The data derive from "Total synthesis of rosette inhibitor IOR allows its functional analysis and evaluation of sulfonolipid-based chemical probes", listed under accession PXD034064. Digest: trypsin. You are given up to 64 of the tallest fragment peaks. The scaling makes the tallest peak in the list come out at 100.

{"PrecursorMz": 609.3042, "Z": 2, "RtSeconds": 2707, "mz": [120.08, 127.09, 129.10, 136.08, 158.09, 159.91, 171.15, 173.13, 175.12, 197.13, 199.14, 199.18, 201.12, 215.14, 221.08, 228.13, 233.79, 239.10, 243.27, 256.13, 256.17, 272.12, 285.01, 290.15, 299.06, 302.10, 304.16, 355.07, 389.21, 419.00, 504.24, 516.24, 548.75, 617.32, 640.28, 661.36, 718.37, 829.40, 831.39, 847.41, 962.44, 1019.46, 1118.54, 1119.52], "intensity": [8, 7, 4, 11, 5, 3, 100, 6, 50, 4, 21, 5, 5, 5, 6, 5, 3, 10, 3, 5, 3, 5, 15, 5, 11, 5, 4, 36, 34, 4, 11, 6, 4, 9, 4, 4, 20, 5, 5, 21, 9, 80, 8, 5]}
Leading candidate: VVGDETLDVDR 0.99
Mods: none
Calculated monoisotopic mass: 1216.5935 Da
Mass error: +0.2 ppm
Taxon: Salpingoeca rosetta
Precursor neutral mass: 1216.594 Da
Order not fixed by the main ion series: none
Annotated peaks: y1 at 175.12, y2 at 290.15, y3 at 389.21, y4 at 504.24, y5 at 617.32, y6 at 718.37, y7 at 847.41, y8 at 962.44, y9 at 1019.46, y10 at 1118.54, b2 at 199.14, b3 at 256.17, b8 at 829.40, y1-NH3 at 158.09, a2 at 171.15, internal TL-H2O at 197.13, internal TL at 215.14, internal VGD at 272.12, internal GDE at 302.10